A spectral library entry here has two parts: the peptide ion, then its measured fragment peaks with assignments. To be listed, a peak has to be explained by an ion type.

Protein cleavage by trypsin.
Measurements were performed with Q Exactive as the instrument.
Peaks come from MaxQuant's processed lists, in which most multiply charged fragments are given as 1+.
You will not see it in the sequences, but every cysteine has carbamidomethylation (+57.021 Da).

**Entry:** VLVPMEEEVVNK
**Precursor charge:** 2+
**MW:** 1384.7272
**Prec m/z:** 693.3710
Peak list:
- 102.055; 4 imm(E)
- 129.102; 29 y1-18
- 130.086; 14 y1-17
- 147.112; 21 y1
- 169.133; 4 VP-28 internal
- 185.164; 65 a2
- 197.128; 3 VP internal
- 201.105; 15 PM-28 internal
- 213.159; 100 b2
- 229.098; 8 PM internal
- 244.129; 3 y2-17
- 261.155; 12 y2
- 312.227; 4 b3
- 358.143; 6 PME internal
- 360.224; 5 y3
- 459.291; 4 y4
- 487.184; 7 PMEE internal
- 616.224; 11 PMEEE internal
- 715.290; 17 PMEEEV internal
- 717.371; 5 y6
- 846.414; 15 y7
- 977.452; 11 y8
- 1074.509; 73 y9
- 1173.579; 3 y10
//
Probability correct: 99%

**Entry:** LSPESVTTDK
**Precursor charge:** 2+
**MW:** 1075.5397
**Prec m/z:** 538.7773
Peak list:
- 102.055; 2 imm(E)
- 129.102; 8 y1-18
- 130.086; 7 y1-17
- 147.112; 13 y1
- 173.128; 19 a2
- 201.122; 12 b2
- 262.138; 6 y2
- 314.132; 6 SPE internal
- 363.186; 7 y3
- 464.233; 11 y4
- 482.229; 3 y9^2
- 563.298; 4 y5
- 650.331; 34 y6
- 779.370; 24 y7
- 858.417; 10 y8-18
- 876.426; 100 y8
//
Probability correct: 99%

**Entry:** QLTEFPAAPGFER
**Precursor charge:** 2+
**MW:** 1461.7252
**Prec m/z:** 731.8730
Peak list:
- 101.071; 4 a1
- 102.055; 6 imm(E)
- 120.080; 13 imm(F)
- 141.101; 7 PA-28 internal
- 169.096; 7 PA internal
- 175.118; 15 y1
- 197.127; 21 LT-18 internal
- 213.086; 9 TE-18 internal
- 214.153; 29 a2
- 215.138; 4 LT internal
- 224.138; 13 b2-18
- 225.122; 8 b2-17
- 231.095; 12 TE internal
- 240.133; 5 PAA internal
- 242.149; 14 b2
- 325.185; 4 b3-18
- 326.167; 15 b3-17
- 343.195; 6 b3
- 454.228; 10 b4-18
- 455.216; 5 b4-17
- 588.272; 4 y5-17
- 605.300; 31 y5
- 676.332; 5 y6
- 747.364; 8 y7
- 844.424; 100 y8
- 991.496; 17 y9
- 1120.522; 8 y10
- 1221.581; 15 y11
//
Probability correct: 99%

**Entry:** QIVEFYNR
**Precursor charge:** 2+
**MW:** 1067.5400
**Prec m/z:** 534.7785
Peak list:
- 112.087; 5 imm(R-17)
- 120.080; 17 imm(F)
- 136.075; 18 imm(Y)
- 158.090; 11 y1-17
- 175.118; 41 y1
- 201.122; 6 VE-28 internal
- 214.154; 57 a2
- 224.139; 33 b2-18
- 229.117; 24 VE internal
- 242.148; 9 b2
- 272.134; 20 y2-17
- 289.161; 11 y2
- 324.193; 6 b3-17
- 452.223; 33 y3
- 599.290; 72 y4
- 710.315; 8 y5-18
- 728.334; 55 y5
- 827.398; 100 y6
//
Probability correct: 99%